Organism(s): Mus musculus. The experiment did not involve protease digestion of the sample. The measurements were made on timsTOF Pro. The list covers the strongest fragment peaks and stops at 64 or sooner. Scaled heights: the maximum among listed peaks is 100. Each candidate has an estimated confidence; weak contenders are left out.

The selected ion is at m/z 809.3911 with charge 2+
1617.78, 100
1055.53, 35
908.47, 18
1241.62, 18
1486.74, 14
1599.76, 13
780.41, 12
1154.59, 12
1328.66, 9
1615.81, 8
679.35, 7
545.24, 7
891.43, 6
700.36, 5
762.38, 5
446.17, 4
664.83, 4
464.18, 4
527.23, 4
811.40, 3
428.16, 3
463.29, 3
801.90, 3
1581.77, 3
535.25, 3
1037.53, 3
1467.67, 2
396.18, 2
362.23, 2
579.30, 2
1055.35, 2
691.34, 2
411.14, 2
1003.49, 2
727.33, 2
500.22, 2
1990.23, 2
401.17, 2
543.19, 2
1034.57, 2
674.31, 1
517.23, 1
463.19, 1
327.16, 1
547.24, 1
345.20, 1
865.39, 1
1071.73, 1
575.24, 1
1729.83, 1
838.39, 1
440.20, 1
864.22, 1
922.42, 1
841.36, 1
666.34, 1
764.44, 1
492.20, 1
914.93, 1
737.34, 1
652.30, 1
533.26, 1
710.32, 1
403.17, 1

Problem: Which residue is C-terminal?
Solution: Residue: lysine (K).

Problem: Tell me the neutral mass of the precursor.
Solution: Take the m/z, subtract 1.00728, multiply what remains by 2, and you get 1616.768 Da.

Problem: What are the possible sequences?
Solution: MSASSVFQTTDTKSK (0.99)

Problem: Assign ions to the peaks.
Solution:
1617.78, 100 p
1055.53, 35 y9
908.47, 18 y8
1241.62, 18 y11
1486.74, 14 y14
1599.76, 13 ?
780.41, 12 y7
1154.59, 12 y10
1328.66, 9 y12
1615.81, 8 ?
679.35, 7 y6
545.24, 7 b6-H2O
891.43, 6 y8-NH3
700.36, 5 y13^2
762.38, 5 ?
446.17, 4 b5-H2O
664.83, 4 y12^2
464.18, 4 b5
527.23, 4 ?
811.40, 3 ?
428.16, 3 ?
463.29, 3 y4
801.90, 3 ?
1581.77, 3 ?
535.25, 3 ?
1037.53, 3 y9-H2O
1467.67, 2 ?
396.18, 2 ?
362.23, 2 y3
579.30, 2 ?
1055.35, 2 ?
691.34, 2 y13-H2O^2
411.14, 2 ?
1003.49, 2 ?
727.33, 2 b14-H2O^2
500.22, 2 ?
1990.23, 2 ?
401.17, 2 ?
543.19, 2 ?
1034.57, 2 ?
674.31, 1 ?
517.23, 1 ?
463.19, 1 ?
327.16, 1 ?
547.24, 1 ?
345.20, 1 ?
865.39, 1 ?
1071.73, 1 ?
575.24, 1 ?
1729.83, 1 ?
838.39, 1 b8
440.20, 1 ?
864.22, 1 ?
922.42, 1 ?
841.36, 1 ?
666.34, 1 ?
764.44, 1 ?
492.20, 1 ?
914.93, 1 ?
737.34, 1 ?
652.30, 1 ?
533.26, 1 ?
710.32, 1 b7
403.17, 1 ?

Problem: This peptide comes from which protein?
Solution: Short coiled-coil protein (Scoc, Q78YZ6), residues 109 to 123.

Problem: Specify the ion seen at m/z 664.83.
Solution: m/z 664.83 is labelled y12^2, which refers to the last 12 residues (SSVFQTTDTKSK), charge 2+.

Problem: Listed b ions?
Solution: b5, b7 and b8.

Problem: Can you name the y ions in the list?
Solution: y3, y4, y6, y7, y8, y9, y10, y11, y12, y13 and y14.